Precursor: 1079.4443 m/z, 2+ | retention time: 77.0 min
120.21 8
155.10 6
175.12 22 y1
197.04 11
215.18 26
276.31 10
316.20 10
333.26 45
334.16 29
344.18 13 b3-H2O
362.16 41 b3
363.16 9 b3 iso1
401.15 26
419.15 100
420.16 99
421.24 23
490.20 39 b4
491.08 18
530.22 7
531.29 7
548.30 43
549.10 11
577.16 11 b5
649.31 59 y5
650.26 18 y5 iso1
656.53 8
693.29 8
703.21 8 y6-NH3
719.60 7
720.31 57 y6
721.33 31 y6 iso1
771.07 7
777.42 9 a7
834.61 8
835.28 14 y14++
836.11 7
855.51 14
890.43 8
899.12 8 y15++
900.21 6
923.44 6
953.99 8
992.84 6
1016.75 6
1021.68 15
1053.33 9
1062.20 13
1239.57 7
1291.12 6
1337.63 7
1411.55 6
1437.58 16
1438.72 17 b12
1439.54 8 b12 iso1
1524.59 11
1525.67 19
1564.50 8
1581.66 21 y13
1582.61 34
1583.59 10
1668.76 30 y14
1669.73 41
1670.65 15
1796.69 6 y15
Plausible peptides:
#1 (+42.01)-M(+15.99)ATQSDLMELEMAM(+15.99)DPDR: 75%
#2 (+42.01)-M(+15.99)ATQSDLM(+15.99)ELEMAMDPDR: 15%
The site of the modification is ambiguous.
Taxon: Danio rerio
Observed mass: 2156.874 Da

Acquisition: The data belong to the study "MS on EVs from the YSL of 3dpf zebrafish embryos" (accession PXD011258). Sample organism: Danio rerio. Recorded for this sample: material: extracellular vesicles. The digesting enzyme was trypsin. Which instrument and fragmentation? LTQ Orbitrap and HCD. Low-resolution MS/MS; allow 0.5 m/z on fragment masses.